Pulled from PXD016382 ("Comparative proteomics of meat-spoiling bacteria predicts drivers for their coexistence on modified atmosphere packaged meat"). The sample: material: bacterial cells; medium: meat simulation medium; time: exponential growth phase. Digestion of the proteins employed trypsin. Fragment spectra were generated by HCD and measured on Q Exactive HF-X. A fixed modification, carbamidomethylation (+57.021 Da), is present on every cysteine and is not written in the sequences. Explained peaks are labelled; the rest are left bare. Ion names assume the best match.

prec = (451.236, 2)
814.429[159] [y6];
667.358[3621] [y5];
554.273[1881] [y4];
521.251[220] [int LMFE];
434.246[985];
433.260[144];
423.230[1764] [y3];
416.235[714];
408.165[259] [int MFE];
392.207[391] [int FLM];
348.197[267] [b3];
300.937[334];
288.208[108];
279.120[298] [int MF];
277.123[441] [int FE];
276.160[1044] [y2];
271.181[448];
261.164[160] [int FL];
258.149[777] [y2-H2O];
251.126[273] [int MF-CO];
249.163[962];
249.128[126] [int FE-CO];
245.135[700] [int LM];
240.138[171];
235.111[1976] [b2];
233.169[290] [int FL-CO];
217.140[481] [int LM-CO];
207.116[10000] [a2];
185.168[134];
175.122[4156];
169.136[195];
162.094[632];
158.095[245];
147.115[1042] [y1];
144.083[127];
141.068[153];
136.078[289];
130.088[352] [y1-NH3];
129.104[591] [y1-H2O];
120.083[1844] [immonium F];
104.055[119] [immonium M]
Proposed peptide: SFLMFEK, 99%
Matched intensity: 75%
Cleavages seen: 6 of 6
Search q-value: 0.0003
Precursor neutral mass: 900.457 Da
Residues the ladder does not order: none